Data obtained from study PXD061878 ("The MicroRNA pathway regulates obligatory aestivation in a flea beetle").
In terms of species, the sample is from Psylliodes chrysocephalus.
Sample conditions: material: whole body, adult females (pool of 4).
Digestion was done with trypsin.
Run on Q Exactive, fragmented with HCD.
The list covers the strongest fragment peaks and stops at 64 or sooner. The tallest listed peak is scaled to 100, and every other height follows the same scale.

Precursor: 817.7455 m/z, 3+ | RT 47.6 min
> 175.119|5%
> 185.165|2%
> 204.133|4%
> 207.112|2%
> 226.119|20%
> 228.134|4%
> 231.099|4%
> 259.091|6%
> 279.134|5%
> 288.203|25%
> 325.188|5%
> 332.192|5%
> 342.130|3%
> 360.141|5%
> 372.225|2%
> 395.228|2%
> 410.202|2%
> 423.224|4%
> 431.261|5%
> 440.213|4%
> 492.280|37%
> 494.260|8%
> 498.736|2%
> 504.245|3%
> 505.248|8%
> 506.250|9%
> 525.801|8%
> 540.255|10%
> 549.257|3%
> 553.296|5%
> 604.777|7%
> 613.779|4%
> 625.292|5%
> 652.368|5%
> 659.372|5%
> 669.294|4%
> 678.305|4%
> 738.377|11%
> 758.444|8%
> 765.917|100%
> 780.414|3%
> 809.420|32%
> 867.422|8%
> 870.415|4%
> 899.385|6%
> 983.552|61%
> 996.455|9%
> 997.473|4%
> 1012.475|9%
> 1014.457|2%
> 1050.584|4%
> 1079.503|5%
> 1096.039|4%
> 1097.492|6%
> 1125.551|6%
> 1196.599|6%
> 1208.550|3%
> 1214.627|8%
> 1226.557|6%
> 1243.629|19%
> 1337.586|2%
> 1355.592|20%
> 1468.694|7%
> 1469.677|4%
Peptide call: VTHTDAIEETEEIPQVDIVQGK (99%)
PTMs: none
Mass error: -1.2 ppm
Explained intensity: 50%
Bond coverage: 13 of 21
Source protein: Obscurin (PSYICH_LOCUS8494, A0A9P0GFX6)
Marked peaks: {"983.552": "y9", "492.280": "y9 2+", "226.119": "int. PQ", "1355.592": "b12", "738.377": "b7", "540.255": "b10-H2O 2+", "996.455": "b9", "867.422": "b8", "758.444": "y7", "604.777": "b11-H2O 2+", "1468.694": "b13", "259.091": "int. EE", "1226.557": "b11", "625.292": "b6", "332.192": "y3", "360.141": "int. EET", "659.372": "y6", "1079.503": "b10-H2O", "325.188": "int. PQV", "553.296": "int. PQVDI", "652.368": "int. PQVDIV", "431.261": "y4", "669.294": "b12-H2O 2+", "613.779": "b11 2+", "440.213": "int. PQVD", "678.305": "b12 2+", "204.133": "y2", "231.099": "int. ET", "228.134": "int. QV", "1208.550": "b11-H2O", "549.257": "b10 2+", "342.130": "int. EET-H2O", "1337.586": "b12-H2O", "498.736": "b9 2+"}